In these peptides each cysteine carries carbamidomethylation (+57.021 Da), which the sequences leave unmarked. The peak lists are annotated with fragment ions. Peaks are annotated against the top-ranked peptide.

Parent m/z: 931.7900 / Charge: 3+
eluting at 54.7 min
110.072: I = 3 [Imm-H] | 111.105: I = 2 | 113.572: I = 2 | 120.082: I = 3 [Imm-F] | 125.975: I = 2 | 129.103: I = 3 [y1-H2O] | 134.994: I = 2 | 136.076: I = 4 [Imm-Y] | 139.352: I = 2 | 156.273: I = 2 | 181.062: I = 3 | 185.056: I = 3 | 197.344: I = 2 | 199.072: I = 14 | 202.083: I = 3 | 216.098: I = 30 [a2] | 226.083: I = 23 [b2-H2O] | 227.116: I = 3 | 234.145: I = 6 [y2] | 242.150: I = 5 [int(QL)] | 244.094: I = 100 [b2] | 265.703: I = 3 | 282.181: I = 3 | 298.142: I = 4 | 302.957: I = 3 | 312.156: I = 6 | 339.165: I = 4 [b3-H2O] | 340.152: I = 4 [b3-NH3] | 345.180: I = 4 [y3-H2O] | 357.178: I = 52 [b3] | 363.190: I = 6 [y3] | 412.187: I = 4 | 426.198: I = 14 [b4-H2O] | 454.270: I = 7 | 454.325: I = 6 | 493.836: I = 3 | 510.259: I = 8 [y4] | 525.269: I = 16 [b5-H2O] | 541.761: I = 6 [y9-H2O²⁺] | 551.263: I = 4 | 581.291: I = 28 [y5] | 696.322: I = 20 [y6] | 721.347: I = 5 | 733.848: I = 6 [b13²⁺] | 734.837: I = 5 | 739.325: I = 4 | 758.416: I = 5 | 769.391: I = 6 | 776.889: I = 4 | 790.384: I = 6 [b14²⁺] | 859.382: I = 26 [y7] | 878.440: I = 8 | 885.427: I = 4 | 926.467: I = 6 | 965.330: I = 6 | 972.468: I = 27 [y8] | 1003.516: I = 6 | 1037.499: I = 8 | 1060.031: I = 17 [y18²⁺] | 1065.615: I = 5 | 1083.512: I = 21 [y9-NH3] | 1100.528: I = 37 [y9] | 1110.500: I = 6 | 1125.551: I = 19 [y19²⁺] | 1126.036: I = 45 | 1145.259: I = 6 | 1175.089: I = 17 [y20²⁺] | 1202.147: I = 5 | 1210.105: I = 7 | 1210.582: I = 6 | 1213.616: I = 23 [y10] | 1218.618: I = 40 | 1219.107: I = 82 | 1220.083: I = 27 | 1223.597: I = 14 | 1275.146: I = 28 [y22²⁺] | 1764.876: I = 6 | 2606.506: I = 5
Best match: NEISVMNQLDHANLIQLYDAFESK at M+1
How sure: 90%
Mods: none; Formula: C122H190N32O41S; Share of listed intensity explained: 58%; Cleavages seen: 15 of 23; Protein match: Myosin light chain kinase family member 4 (MYLK4, Q86YV6); Protein's organism: Homo sapiens; Order not fixed by the main ion series: N1-E2, N7-N13, S23-K24

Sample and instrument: Species sampled: Homo sapiens. Protease used: trypsin. Precursor fragmentation: HCD.